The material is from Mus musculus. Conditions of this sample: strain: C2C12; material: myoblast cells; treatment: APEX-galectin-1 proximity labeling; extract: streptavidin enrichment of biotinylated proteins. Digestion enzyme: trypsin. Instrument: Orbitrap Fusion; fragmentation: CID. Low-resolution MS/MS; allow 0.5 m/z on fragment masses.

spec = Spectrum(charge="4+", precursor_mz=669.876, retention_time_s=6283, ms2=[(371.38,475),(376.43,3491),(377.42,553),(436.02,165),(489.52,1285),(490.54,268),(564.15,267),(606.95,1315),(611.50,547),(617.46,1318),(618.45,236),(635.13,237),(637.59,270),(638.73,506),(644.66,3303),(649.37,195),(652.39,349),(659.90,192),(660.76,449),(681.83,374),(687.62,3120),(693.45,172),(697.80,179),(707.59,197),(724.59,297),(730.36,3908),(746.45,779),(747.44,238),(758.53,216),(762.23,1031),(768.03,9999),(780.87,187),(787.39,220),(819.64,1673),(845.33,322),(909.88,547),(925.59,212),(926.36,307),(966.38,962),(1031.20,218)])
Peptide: K[TMT6plex]NDPDAGK[TMT6plex]EFEQIEQLK[TMT6plex] 0.50; or [TMT6plex]-KNDPDAGK[TMT6plex]EFEQIEQLK[TMT6plex] 0.40
Localization is not certain.
Protein match: Embigin (Emb, P21995) | Measured neutral mass: 2675.475 Da
Matched peaks (first sequence): 376.43: y1, 377.42: y1 iso1, 489.52: y2, 490.54: y2 iso1, 606.95: b12+++, 617.46: y3, 618.45: y3 iso1, 644.66: b13+++, 687.62: b14+++, 730.36: b15+++, 746.45: y4, 747.44: y4 iso1, 762.23: b16-H2O+++ or b16-NH3+++, 768.03: b16+++, 966.38: b13++